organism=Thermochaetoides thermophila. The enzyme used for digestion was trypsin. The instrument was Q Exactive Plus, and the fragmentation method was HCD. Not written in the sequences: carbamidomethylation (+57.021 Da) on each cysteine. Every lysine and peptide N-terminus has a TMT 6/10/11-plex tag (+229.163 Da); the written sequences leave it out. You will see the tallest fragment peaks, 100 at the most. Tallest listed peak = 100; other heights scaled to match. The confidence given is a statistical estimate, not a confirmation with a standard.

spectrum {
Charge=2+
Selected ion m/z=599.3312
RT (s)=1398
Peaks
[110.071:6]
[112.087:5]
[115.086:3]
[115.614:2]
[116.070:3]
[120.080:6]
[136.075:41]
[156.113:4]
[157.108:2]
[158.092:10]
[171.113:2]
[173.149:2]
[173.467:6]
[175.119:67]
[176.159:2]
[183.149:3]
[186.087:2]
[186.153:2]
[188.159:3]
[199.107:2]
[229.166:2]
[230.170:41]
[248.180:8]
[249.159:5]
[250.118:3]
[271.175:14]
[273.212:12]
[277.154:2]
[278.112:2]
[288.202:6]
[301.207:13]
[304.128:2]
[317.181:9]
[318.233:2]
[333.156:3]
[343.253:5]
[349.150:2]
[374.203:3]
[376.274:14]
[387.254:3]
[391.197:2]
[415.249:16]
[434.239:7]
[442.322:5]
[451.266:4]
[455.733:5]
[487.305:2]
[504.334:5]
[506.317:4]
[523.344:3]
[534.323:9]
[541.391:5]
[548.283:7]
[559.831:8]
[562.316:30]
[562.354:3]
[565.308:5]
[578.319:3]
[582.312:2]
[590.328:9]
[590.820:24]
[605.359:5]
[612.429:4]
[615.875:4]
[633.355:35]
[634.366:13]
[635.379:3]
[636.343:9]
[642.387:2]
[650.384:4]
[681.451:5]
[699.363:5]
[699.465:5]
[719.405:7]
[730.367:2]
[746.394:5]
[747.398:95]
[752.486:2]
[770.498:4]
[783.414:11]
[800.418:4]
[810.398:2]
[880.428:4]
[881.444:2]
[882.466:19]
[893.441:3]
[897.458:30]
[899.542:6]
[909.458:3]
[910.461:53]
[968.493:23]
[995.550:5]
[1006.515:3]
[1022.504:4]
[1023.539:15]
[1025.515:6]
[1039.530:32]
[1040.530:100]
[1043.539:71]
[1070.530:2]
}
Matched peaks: [(175.119, "y1 +R"), (288.202, "y2 +L"), (451.266, "y3 +Y"), (565.308, "y4 +N"), (636.343, "y5 +A"), (783.414, "y6 +F"), (897.458, "y7 +N"), (301.207, "b1 +A"), (415.249, "b2 +N"), (562.316, "b3 +F"), (633.355, "b4 +A"), (747.398, "b5 +N"), (910.461, "b6 +Y"), (1023.539, "b7 +L"), (157.108, "y1-H2O"), (158.092, "y1-NH3"), (271.175, "y2-NH3"), (434.239, "y3-NH3"), (548.283, "y4-NH3"), (880.428, "y7-NH3"), (730.367, "b5-NH3"), (893.441, "b6-NH3"), (1006.515, "b7-NH3"), (273.212, "a1"), (387.254, "a2"), (534.323, "a3"), (605.359, "a4"), (719.405, "a5"), (882.466, "a6"), (995.550, "a7"), (590.328, "p-H2O(2+)"), (590.820, "p-NH3(2+)"), (186.087, "AN internal"), (249.159, "YL-CO internal"), (250.118, "NY-CO internal"), (277.154, "YL internal"), (278.112, "NY internal"), (333.156, "NFA internal"), (349.150, "ANY internal"), (391.197, "NYL internal"), (112.087, "immonium R-NH3"), (120.080, "immonium F"), (136.075, "immonium Y"), (230.170, "intact tag")]
Putative IDs:
- ANFANYLR: 0.99
PTMs: only the fixed ones; Calculated mass: 1196.6505 Da; Precursor mass error: -2.2 ppm; Share of listed intensity explained: 60%; Cleavages seen: 7 of 7; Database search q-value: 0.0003; Protein match: General negative regulator of transcription subunit 1 (CTHT_0042750, G0SAL9); Neutral mass: 1196.648 Da